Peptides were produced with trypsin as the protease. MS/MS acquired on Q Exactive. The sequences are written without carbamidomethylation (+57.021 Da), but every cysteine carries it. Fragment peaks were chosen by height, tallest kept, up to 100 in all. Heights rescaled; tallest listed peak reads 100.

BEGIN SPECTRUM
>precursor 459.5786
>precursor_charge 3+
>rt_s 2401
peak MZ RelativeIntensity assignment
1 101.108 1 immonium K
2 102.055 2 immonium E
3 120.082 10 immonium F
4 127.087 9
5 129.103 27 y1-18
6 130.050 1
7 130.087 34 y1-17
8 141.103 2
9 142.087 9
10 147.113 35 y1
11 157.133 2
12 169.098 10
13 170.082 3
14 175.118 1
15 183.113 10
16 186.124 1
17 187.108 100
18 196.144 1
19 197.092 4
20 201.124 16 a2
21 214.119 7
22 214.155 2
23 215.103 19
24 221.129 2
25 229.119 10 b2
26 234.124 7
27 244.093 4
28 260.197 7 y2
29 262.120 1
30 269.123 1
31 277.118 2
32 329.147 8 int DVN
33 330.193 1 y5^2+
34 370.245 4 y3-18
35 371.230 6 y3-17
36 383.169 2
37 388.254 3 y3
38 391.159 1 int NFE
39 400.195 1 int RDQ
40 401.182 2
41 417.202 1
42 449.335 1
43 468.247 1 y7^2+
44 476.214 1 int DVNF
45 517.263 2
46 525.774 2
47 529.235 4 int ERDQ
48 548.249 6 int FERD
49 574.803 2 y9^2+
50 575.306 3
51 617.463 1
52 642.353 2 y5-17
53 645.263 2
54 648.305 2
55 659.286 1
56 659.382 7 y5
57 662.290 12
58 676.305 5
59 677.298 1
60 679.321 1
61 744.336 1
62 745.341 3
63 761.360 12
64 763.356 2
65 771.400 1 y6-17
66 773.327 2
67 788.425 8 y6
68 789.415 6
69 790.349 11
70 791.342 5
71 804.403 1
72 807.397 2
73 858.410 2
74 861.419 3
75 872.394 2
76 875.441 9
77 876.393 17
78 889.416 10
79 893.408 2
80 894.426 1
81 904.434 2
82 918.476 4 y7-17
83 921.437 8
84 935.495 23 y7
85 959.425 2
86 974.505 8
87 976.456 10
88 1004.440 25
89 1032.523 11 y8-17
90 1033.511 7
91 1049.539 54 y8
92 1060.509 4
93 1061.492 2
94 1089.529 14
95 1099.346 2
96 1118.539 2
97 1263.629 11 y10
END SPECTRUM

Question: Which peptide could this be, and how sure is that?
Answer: IDVNFERDQIK [confident]